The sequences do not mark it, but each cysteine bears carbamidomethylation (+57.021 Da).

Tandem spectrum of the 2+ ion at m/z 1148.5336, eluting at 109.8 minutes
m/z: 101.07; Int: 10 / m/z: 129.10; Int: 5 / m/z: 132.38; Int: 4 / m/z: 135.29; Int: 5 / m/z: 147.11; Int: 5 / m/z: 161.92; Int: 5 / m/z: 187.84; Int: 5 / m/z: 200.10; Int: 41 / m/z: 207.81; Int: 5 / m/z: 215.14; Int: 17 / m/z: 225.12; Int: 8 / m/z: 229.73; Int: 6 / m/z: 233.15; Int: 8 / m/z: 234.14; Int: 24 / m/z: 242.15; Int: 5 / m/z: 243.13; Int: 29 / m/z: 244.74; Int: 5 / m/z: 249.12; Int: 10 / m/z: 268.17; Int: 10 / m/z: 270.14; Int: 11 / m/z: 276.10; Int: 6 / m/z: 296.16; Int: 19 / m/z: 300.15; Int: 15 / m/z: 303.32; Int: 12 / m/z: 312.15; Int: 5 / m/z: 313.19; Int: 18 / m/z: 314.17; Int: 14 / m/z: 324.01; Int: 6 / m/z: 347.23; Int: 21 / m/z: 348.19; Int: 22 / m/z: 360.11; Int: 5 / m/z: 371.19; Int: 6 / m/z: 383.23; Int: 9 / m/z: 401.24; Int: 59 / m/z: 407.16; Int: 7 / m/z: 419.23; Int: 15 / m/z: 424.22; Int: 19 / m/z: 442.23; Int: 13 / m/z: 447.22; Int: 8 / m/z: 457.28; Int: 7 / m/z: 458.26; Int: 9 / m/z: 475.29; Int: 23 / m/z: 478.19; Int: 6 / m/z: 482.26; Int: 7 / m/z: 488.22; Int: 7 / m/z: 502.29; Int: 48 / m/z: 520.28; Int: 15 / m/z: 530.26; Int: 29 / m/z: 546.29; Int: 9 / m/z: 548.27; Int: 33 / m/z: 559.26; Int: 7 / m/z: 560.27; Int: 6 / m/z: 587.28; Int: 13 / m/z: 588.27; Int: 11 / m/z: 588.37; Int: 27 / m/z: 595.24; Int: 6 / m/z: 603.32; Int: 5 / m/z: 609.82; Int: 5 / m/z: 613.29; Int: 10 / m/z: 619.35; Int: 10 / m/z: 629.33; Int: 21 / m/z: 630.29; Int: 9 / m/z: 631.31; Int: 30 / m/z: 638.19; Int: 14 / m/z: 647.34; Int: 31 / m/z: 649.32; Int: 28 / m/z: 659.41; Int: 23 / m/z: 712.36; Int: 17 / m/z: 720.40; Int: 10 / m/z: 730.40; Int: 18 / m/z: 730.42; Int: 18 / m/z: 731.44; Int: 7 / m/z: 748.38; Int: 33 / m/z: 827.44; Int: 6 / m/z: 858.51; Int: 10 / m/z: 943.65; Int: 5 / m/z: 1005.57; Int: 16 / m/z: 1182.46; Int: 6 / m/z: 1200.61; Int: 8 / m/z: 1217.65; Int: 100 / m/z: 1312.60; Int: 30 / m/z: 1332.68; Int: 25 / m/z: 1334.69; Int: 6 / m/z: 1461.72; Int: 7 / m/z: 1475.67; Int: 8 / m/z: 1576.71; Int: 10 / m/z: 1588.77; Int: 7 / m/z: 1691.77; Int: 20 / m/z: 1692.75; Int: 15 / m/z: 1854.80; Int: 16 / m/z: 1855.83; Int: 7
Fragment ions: y1 +K 147.11, y2 +S 234.14, y3 +L 347.23, y4 +Q 475.29, y5 +L 588.37, y6 +A 659.41, y8 +QA 858.51, y9 +F 1005.57, y11 +PD 1217.65, y12 +D 1332.68, y13 +E 1461.72, y15 +DD 1691.77, b2 +EL 243.13, b3 +A 314.17, b4 +Q 442.23, y1-H2O 129.10, y4-H2O 457.28, y4-NH3 458.26, y11-NH3 1200.61, b2-H2O 225.12, b3-H2O 296.16, b4-H2O 424.22, b5-H2O 587.28, b5-NH3 588.27, a2 215.14, internal LAQ 313.19, internal QYD 407.16, internal AQYD 478.19, internal PDFQ 488.22, internal PDFQAA 630.29, imm(Q) 101.07
Shortlist:
  ELAQYDDEDPDFQAALQLSK [99%]
Chemical formula: C100H150N24O38
Precursor error: -0.7 ppm
Cleavages seen: 15 of 19
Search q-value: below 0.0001

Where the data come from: The peptides come from proteins digested with trypsin. The fragmentation method was HCD.